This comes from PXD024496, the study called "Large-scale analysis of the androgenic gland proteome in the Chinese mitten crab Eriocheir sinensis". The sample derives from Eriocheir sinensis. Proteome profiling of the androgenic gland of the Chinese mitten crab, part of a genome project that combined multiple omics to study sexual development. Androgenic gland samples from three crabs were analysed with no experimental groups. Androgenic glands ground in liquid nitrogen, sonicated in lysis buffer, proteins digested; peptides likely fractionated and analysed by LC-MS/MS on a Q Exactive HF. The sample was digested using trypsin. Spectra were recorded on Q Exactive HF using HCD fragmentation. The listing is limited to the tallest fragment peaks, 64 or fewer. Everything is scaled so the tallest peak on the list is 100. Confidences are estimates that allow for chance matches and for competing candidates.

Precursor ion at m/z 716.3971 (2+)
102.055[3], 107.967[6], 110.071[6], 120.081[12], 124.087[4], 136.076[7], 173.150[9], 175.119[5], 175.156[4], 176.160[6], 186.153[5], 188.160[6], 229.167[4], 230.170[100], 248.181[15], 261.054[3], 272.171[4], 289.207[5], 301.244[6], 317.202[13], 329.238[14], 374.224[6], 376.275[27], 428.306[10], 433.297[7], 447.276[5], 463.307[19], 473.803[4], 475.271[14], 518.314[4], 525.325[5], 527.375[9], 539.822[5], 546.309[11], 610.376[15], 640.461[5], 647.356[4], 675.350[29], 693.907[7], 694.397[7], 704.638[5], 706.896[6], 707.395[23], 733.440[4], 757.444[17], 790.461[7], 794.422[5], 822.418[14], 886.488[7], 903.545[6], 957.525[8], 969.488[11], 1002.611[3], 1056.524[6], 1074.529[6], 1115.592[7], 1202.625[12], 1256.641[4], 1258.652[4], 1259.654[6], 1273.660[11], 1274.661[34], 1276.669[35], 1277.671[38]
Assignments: 376.275 y1, 463.307 y2, 610.376 y3, 757.444 y4, 886.488 y5, 957.525 y6, 1115.592 y8, 317.202 b1, 374.224 b2, 475.271 b3, 546.309 b4, 675.350 b5, 822.418 b6, 969.488 b7, 1056.524 b8, 289.207 a1, 447.276 a3, 518.314 a4, 647.356 a5, 794.422 a6, 707.395 parent-H2O^2, 102.055 E immonium, 120.081 F immonium, 230.170 cleaved tag
Putative peptide: (tmt)-SGTAEFFSK(tmt), confident
Mods: a TMT 6/10/11-plex tag on the N-terminus and a TMT 6/10/11-plex tag on K9
Calculated monoisotopic mass: 1430.7811 Da
Mass error: -1.0 ppm
Matched intensity: 52%
Bonds covered: 8 of 8
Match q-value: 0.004
Source protein: Heat shock protein 83 (HSP90, A0AAF0YZZ3)
Position in protein: 167-175
Precursor neutral mass: 1430.780 Da